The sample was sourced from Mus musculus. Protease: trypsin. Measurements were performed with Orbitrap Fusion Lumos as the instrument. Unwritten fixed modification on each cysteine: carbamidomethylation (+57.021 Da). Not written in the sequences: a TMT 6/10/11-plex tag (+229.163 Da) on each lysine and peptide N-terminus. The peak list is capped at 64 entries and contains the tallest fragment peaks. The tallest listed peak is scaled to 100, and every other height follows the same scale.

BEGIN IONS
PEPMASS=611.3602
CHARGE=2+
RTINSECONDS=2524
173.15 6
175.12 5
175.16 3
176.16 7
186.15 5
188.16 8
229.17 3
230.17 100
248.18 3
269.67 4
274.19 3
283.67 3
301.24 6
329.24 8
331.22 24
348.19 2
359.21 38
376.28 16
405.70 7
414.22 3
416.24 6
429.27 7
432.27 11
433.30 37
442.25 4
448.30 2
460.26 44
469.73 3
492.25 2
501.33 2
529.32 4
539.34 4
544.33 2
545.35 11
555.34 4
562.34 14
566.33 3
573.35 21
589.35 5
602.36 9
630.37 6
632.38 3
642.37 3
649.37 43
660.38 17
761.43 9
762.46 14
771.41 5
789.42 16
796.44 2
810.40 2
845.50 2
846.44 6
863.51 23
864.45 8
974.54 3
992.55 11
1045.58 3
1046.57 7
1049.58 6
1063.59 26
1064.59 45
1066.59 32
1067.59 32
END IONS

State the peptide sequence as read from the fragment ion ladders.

Given a precursor m/z of 611.3602 and a charge of 2+, the neutral mass equals 1220.706 Da.

y ladder (C-terminus first), start = water + proton (19.018):
y1 376.28: +357.26 = K(+229.16)
y2 433.30: +57.02 = G
y3 562.34: +129.04 = E
y4 649.37: +87.03 = S
y5 762.46: +113.09 = L/I
y6 863.51: +101.05 = T
From: last y ion; to: whole peptide (MH+); difference: 358.20 = E with the terminal +229.16

b series from the N-terminal end, starting value H+ (1.007):
b1 359.21: +358.20 = E with the terminal +229.16
b2 460.26: +101.05 = T
b3 573.35: +113.09 = L/I
b4 660.38: +87.03 = S
b5 789.42: +129.04 = E
b6 846.44: +57.02 = G
Spacing between the final b ion and MH+ minus water: 357.26 = K(+229.16)

Matched to ETISEGK, 1220.702 Da calc. Telling L from I takes more than these masses.

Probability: 0.99
Interpreted peaks:
230.17 → tag ion
331.22 → a1
359.21 → b1
376.28 → y1
432.27 → a2
433.30 → y2
442.25 → b2-H2O
460.26 → b2
544.33 → y3-H2O
545.35 → a3
555.34 → b3-H2O
562.34 → y3
573.35 → b3
602.36 → parent-H2O++
632.38 → a4
642.37 → b4-H2O
649.37 → y4
660.38 → b4
761.43 → a5
762.46 → y5
771.41 → b5-H2O
789.42 → b5
845.50 → y6-H2O
846.44 → b6
863.51 → y6